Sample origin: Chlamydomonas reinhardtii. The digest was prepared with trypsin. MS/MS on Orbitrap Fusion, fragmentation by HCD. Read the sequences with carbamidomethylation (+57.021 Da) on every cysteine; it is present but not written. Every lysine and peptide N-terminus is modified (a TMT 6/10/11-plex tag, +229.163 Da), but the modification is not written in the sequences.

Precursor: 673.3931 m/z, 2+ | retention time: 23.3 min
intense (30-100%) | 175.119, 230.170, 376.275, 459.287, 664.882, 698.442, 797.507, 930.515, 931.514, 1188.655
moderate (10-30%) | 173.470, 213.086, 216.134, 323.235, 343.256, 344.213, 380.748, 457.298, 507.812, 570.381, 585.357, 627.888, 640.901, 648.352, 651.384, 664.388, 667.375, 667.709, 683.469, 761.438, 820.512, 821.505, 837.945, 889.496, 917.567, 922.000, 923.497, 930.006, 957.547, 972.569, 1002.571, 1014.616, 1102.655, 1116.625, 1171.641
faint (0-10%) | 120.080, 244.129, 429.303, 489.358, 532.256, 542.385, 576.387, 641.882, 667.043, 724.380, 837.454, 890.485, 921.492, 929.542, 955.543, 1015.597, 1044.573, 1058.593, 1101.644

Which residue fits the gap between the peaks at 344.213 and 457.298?
The separation is 113.085, consistent with leucine or isoleucine (L/I) at residue mass 113.084.

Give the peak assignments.
y1 at 175.12; y5 at 648.35; y6 at 761.44; y7 at 889.50; y8 at 1002.57; b1 at 344.21; b2 at 457.30; b3 at 585.36; b4 at 698.44; b5 at 797.51; b6 at 957.55; b7 at 1058.59; y4-NH3 at 532.26; a2 at 429.30; a6 at 929.54; p-H2O++ at 664.39; p-NH3++ at 664.88; whole tag at 230.17

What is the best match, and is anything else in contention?
NLQIVCTLR - very high

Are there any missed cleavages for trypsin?
Zero.

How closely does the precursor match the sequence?
The deviation from the calculated m/z of 673.3948 is -2.5 ppm.

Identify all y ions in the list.
y1, y5, y6, y7 and y8.